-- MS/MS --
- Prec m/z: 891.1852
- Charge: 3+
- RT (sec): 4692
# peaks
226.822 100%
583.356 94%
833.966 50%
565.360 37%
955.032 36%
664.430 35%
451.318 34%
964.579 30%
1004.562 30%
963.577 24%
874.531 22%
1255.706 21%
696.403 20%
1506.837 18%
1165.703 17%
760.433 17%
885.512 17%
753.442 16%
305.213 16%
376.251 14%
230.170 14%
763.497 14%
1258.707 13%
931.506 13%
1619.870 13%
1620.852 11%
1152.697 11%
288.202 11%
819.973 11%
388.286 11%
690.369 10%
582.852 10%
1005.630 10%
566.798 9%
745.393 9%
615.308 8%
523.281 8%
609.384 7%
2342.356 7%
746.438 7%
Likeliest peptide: [TMTpro]-AIEK[TMTpro]DPEQFIEVVNK[TMTpro]
Match confidence: 0.99
Calculated monoisotopic mass: 2670.5414 Da
Source protein: Disulfide interchange protein (Bd0789, Q6MPQ8)
Protein positions: 40-54
Fragment matches: cleaved tag 305.213; b1 376.251; y1 451.318; y2 565.360; b5^2+ 583.356; internal PEQFI 615.308; y3 664.430; b7^2+ 696.403; b8^2+ 760.433; y4 763.497; b9^2+ 833.966; y5-H2O 874.531; prec-NH3^3+ 885.512; b11^2+ 955.032; b12^2+ 1004.562; y6 1005.630; y7 1152.697; b5 1165.703; y10 1506.837

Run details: Digest: trypsin. Instrument: Orbitrap Fusion Lumos.